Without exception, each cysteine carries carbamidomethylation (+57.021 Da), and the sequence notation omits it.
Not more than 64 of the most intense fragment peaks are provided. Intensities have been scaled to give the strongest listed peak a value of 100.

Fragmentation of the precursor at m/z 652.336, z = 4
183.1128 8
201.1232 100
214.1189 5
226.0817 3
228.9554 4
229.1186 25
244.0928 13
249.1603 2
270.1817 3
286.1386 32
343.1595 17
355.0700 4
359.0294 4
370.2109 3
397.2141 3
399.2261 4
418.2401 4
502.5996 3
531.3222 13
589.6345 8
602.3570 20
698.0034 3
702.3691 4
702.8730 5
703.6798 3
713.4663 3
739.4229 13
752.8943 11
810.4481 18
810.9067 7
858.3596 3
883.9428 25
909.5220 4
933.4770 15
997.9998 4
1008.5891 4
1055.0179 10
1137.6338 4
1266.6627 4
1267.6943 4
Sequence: DIGLVNEVFDTHEEVVAHALATAR
Confidence in the match: confident
Modifications: none
Elemental formula: C114H180N32O38
Backbone bonds with an ion: 18 of 23
Protein: Delta 3,5-delta2,4-dienoyl-CoA isomerase (CCNA_00358, A0A0H3C541)
Precursor neutral mass: 2605.315 Da
Order taken from the database: D1-I2, F9-D10, A21-R24
Peak identities:
  201.1232 a2
  286.1386 b3
  883.9428 y16^2
  229.1186 b2
  602.3570 y6
  810.4481 y8
  343.1595 VNE internal
  933.4770 y17^2
  244.0928 NE internal
  739.4229 y7
  531.3222 y5
  752.8943 y14^2
  1055.0179 y19^2
  589.6345 y16^3
  702.8730 y13^2 isotope
  214.1189 VN internal
  418.2401 y4
  909.5220 y9
  702.3691 y13^2
  1266.6627 y12
  997.9998 y18^2
  1137.6338 y11
  1008.5891 y10
  399.2261 b4
  370.2109 y7^2
  226.0817 NE-18 internal
  703.6798 y19^3
  270.1817 GLV internal
  397.2141 y8-17^2

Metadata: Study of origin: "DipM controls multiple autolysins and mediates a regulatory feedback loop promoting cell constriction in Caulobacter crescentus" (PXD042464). Sample species: Caulobacter vibrioides. Sample details: strain: NA1000 derivative; material: cells; extract: anti-FLAG co-immunoprecipitation after formaldehyde crosslinking. The peptides come from proteins digested with trypsin. Instrument: Q Exactive Plus, HCD.